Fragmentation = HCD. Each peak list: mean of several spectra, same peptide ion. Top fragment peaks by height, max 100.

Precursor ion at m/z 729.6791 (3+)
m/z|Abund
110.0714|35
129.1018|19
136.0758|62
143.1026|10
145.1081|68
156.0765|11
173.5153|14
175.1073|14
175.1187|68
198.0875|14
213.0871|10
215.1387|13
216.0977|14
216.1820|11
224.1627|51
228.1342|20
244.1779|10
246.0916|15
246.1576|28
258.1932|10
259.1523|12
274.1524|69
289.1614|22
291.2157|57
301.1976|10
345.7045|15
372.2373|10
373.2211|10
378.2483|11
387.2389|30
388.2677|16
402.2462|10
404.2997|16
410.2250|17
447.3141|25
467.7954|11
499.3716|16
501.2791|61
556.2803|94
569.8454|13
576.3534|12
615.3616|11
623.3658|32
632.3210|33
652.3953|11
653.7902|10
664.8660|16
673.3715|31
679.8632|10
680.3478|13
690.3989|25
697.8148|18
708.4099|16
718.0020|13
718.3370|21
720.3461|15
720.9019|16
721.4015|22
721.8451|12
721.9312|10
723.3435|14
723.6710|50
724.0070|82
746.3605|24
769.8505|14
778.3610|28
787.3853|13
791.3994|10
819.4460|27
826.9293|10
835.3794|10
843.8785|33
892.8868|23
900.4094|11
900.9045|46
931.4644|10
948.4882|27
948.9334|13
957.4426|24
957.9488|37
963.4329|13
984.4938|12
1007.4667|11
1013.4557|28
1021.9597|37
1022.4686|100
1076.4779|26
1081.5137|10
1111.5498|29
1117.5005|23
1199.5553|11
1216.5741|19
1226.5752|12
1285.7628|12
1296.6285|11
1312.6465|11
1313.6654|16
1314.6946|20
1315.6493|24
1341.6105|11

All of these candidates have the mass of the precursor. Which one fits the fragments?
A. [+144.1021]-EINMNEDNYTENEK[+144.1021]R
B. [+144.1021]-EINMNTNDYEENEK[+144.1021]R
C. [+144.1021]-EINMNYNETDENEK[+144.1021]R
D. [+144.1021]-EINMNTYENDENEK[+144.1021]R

Answer: B, [+144.1021]-EINMNTNDYEENEK[+144.1021]R. A count of matched b and y ions gives 18 for A, 22 for B, 17 for C and 17 for D.

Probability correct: 99%
Explained peaks:
* 556.2803 = y7²⁺
* 724.0070 = parent-NH3³⁺
* 274.1524 = b1
* 175.1187 = y1
* 145.1081 = intact tag
* 136.0758 = imm. Y
* 501.2791 = b3
* 224.1627 = y2²⁺
* 723.6710 = parent-H2O³⁺
* 900.9045 = y13²⁺
* 957.9488 = y14²⁺ M+1
* 843.8785 = y12²⁺
* 632.3210 = b4
* 673.3715 = y4-NH3
* 387.2389 = b2
* 1111.5498 = y7
* 246.1576 = a1
* 778.3610 = y11²⁺
* 948.4882 = y6
* 819.4460 = y5
* 1076.4779 = b8
* 690.3989 = y4
* 447.3141 = y2
* 746.3605 = b5
* 957.4426 = y14²⁺
* 228.1342 = IN internal
* 410.2250 = y5²⁺
* 345.7045 = y4²⁺
* 246.0916 = NM internal
* 216.0977 = NT internal
* 769.8505 = y11-NH3²⁺
* 198.0875 = NT-H2O internal
* 948.9334 = y14-NH3²⁺
* 1226.5752 = y8
* 576.3534 = y3
* 931.4644 = y6-NH3
* 402.2462 = EK[+144.1021] internal